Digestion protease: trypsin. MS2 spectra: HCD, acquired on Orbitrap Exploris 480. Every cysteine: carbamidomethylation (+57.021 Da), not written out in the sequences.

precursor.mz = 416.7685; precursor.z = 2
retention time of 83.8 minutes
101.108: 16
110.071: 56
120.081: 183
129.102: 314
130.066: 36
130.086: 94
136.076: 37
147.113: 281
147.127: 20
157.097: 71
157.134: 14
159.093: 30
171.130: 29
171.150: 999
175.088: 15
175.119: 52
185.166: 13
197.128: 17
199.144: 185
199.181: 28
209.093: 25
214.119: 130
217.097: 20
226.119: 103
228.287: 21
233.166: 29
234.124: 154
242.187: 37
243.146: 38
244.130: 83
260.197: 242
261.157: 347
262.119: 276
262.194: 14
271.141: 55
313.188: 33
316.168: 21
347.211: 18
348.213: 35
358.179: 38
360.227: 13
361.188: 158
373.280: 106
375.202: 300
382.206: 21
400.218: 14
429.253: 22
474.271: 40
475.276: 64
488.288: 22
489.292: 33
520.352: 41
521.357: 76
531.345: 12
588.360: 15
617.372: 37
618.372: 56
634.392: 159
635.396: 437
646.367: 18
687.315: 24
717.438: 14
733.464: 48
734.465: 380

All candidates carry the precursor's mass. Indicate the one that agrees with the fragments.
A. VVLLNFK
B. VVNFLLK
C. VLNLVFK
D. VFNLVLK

Choice B, VVNFLLK. The counts of b and y ions that match are 5 for A, 8 for B, 2 for C and 5 for D.

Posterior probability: 99%
Ions assigned: immonium K at 101.108, immonium F at 120.081, y1-H2O at 129.102, y1-NH3 at 130.086, y1 at 147.113, a2 at 171.150, b2 at 199.144, y2-H2O at 242.187, y2 at 260.197, b3 at 313.188, internal VNF at 361.188, y3 at 373.280, internal NFL at 375.202, internal VNFL at 474.271, internal NFLL at 488.288, y4 at 520.352, y5-NH3 at 617.372, y5 at 634.392, y6 at 733.464